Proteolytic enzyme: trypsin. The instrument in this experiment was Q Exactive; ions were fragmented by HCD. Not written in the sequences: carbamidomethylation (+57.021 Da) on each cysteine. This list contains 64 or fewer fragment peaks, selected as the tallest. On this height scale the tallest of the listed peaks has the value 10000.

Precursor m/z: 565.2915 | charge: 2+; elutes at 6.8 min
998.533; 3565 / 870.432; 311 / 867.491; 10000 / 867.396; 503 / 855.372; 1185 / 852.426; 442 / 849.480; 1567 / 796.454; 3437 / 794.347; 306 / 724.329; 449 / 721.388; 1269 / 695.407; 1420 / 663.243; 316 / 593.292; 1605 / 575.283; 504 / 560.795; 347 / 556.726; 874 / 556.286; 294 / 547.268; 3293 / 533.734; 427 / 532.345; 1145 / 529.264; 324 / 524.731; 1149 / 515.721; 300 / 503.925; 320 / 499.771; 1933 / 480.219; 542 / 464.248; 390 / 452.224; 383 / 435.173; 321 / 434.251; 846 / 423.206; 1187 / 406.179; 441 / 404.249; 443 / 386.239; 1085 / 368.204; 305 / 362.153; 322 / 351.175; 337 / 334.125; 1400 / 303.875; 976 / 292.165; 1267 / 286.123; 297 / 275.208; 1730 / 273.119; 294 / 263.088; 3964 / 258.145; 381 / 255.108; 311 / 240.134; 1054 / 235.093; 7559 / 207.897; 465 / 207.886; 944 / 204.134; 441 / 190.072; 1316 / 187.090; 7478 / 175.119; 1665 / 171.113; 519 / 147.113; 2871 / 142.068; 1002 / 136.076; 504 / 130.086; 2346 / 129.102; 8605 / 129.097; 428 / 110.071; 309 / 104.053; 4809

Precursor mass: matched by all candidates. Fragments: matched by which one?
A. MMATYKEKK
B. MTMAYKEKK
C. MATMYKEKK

The answer is A. Number of matched b and y ions: 14 for A, 9 for B and 10 for C.

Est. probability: 0.99
Assignments:
y1: 147.113
y2: 275.208
y3: 404.249
y4: 532.345
y5: 695.407
y6: 796.454
y7: 867.491
y7^2: 434.251
y8: 998.533
y8^2: 499.771
b2: 263.088
b3: 334.125
b4: 435.173
b7: 855.372
y1-H2O: 129.102
y1-NH3: 130.086
y3-H2O: 386.239
y7-H2O: 849.480
a2: 235.093
p-H2O^2: 556.286
int. KE-H2O: 240.134
int. KE: 258.145
int. YK: 292.165
int. ATYK: 464.248
M immonium: 104.053
Y immonium: 136.076